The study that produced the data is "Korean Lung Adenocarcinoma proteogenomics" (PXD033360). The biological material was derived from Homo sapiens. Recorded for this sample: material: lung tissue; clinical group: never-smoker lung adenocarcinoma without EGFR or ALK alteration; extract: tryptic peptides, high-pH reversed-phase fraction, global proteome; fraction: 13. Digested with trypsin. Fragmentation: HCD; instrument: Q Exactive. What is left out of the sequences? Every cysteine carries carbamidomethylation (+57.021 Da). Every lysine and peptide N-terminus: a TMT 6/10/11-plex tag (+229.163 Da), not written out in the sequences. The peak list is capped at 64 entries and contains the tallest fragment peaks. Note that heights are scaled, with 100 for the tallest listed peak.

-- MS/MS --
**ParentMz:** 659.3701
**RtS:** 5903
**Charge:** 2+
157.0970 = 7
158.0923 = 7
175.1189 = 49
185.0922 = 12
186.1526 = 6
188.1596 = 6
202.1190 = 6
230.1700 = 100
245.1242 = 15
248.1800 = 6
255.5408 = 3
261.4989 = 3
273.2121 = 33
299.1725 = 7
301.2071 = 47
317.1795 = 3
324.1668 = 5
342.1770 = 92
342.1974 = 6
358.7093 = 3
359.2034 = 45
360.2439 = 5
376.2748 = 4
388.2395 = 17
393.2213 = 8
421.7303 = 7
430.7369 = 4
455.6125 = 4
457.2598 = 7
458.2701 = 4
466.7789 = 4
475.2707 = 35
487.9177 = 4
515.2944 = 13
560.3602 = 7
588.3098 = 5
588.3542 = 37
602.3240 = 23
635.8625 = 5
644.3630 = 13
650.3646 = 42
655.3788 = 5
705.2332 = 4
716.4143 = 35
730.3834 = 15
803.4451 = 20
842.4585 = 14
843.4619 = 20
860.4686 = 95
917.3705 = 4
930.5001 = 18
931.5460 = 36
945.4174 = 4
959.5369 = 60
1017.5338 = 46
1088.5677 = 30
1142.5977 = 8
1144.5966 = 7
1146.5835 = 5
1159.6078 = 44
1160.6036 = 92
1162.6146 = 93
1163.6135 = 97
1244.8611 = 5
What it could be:
* ASSLQSGVPSR (secure, 99%)
Elemental formula: C52[13C]4H97N16[15N]O19; Theoretical neutral mass: 1316.7251 Da; Error: +0.4 ppm; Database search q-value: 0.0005; Peptide ends: one end was not made by the enzyme
Ions assigned: y_1 = 175.1189; y_3 = 359.2034; y_4 = 458.2701; y_5 = 515.2944; y_6 = 602.3240; y_7 = 730.3834; y_8 = 843.4619; y_9 = 930.5001; y_10 = 1017.5338; b_1 = 301.2071; b_2 = 388.2395; b_3 = 475.2707; b_4 = 588.3542; b_5 = 716.4143; b_6 = 803.4451; b_7 = 860.4686; b_8 = 959.5369; y_1-NH3 = 158.0923; y_2-NH3 = 245.1242; y_3-NH3 = 342.1770; b_3-H2O = 457.2598; b_7-H2O = 842.4585; a_1 = 273.2121; a_2 = 360.2439; a_4 = 560.3602; a_8 = 931.5460; p-H2O++ = 650.3646; int. GV = 157.0970; int. PS = 185.0922; whole tag = 230.1700